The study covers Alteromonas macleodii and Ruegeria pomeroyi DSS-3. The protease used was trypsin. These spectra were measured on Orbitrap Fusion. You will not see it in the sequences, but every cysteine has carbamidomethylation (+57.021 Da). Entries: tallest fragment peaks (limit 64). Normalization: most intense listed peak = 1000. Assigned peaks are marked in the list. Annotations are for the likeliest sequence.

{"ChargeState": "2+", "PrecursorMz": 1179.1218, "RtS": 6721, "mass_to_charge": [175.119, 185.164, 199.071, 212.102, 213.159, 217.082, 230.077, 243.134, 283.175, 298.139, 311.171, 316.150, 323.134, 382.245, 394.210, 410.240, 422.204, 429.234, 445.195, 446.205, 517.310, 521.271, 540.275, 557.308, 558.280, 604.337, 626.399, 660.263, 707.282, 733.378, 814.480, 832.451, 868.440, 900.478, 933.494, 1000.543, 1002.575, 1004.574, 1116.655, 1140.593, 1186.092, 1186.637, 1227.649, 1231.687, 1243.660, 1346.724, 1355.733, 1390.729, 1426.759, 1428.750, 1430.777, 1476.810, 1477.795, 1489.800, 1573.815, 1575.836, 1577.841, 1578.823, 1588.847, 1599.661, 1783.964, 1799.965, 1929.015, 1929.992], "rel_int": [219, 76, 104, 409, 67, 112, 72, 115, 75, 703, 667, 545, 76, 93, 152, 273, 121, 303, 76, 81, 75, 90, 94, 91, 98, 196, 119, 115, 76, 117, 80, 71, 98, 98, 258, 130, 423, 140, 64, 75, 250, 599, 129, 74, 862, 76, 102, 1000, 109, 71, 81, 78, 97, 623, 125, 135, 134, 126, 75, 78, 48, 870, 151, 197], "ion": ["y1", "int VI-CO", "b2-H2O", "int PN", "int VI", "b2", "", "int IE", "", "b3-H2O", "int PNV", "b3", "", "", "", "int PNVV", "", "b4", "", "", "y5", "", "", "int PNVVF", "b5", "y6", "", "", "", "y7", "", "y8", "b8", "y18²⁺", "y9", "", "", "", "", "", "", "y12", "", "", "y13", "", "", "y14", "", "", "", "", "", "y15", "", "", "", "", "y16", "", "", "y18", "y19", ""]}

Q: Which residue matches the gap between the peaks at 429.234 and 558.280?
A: Peak-to-peak difference 129.046; matches glutamate (E), residue mass 129.043.

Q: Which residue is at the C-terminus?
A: Arginine (R)

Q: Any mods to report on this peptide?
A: No modifications to list.

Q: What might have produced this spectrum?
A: DTVIEPNVVFGPGVTVESGATIR
Confidence: firm, 99%